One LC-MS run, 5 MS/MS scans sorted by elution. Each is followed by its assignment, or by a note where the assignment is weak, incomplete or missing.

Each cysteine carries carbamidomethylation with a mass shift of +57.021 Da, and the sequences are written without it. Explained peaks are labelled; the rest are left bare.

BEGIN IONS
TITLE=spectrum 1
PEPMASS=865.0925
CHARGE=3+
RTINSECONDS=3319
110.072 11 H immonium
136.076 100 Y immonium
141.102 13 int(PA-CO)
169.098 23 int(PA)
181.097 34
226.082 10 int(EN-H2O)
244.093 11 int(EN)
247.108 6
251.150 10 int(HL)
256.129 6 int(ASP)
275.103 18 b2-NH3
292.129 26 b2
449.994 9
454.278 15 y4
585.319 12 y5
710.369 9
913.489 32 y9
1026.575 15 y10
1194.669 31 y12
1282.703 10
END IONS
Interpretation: YQSSENSLSSSAASPAIGTVAMHLGK, 0.60; else none of these, 0.40

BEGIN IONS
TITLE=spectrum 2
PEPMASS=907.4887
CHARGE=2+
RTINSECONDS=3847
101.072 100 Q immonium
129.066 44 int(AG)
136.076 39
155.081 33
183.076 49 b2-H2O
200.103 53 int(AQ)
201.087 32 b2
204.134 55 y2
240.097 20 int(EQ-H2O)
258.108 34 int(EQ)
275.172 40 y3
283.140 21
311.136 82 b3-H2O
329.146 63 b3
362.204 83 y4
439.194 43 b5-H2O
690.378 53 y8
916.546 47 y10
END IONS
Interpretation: EAQAGAEQLLLSAAVSAGK, 0.90
Backbone bonds with an ion: 7 of 18
Protein match: Chitinase-3-like protein 1 (CHI3L1, A0A3Q2LG11)
Organism: Equus caballus

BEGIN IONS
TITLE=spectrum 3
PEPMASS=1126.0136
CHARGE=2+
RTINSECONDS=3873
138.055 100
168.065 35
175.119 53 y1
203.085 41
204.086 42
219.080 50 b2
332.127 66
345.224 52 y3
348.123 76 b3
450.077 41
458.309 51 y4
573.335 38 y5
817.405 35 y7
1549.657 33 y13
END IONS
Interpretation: AM(+15.99)ELLQEEDLMDEDDIAVR, 0.80; else AMELLQEEDLM(+15.99)DEDDIAVR, 0.05
Protein match: C4a anaphylatoxin (LOC100059239, A0A9L0R7H5)
Organism: Equus caballus

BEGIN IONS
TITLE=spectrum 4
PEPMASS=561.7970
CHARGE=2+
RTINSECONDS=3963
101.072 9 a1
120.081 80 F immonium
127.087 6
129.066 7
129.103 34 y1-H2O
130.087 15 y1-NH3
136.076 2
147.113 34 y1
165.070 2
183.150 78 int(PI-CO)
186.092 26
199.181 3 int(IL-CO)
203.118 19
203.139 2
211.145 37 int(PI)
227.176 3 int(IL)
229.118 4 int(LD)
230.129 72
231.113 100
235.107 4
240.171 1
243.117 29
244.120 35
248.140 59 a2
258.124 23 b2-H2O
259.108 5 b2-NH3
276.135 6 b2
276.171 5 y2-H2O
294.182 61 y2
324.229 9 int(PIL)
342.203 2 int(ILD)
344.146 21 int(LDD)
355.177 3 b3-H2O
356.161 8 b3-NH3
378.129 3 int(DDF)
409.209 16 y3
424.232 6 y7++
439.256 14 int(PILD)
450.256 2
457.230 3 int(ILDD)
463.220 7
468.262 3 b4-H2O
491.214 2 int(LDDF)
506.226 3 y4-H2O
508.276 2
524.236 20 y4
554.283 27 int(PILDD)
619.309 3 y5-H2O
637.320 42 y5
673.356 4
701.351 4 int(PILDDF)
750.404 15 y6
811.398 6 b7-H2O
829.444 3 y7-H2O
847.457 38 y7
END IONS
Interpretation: QFPILDDFK, 0.99
Backbone bonds with an ion: 7 of 8
Protein match: Serpin family D member 1 (SERPIND1, F7BM31)
Organism: Equus caballus

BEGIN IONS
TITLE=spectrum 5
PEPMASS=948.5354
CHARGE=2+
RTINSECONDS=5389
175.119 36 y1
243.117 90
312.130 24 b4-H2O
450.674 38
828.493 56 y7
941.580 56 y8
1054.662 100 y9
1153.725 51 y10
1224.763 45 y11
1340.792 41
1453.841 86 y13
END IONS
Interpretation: GGTNINDAVLLAVQLLER, 0.90
Backbone bonds with an ion: 7 of 17
Protein match: Inter-alpha-trypsin inhibitor heavy chain 4 (ITIH4, A0A3Q2H3F6)
Organism: Equus caballus

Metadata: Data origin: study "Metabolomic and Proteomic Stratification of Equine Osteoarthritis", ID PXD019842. The sample was taken from Equus caballus. Sample details: material: synovial fluid; extract: ProteoMiner depleted. The digestion used trypsin. Data acquired on Q Exactive.